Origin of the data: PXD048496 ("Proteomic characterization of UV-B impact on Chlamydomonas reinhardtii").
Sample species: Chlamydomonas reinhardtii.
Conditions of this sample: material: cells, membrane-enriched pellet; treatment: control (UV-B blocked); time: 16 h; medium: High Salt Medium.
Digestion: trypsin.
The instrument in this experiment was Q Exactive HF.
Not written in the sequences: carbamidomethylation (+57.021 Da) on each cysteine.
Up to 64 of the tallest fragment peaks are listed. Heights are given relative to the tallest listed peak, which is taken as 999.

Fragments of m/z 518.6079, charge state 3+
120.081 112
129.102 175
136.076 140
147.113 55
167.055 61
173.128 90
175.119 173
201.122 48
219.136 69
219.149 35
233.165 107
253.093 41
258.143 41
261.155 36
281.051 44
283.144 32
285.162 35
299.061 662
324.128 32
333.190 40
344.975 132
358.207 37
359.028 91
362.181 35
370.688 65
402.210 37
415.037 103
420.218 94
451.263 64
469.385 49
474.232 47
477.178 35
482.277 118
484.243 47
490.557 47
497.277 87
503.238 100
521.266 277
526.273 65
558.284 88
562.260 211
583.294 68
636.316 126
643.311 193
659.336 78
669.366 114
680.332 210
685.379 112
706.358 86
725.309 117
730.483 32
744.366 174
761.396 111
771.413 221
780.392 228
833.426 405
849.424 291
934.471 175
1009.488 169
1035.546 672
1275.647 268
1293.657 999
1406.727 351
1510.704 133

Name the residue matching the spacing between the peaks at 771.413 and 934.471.
The separation is 163.058, consistent with tyrosine (Y) at residue mass 163.063.

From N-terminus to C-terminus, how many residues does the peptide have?
Residue count: 13.

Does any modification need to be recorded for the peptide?
None.

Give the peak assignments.
120.081 F immonium
136.076 Y immonium
175.119 y1
233.165 a2
261.155 b2
333.190 y3
402.210 y4-H2O
420.218 y4
521.266 y5
583.294 y10(2+)
771.413 b6
934.471 b7
1009.488 y9
1275.647 y11-H2O
1293.657 y11
1406.727 y12

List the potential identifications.
FIQRPEYVTSGTR, 0.99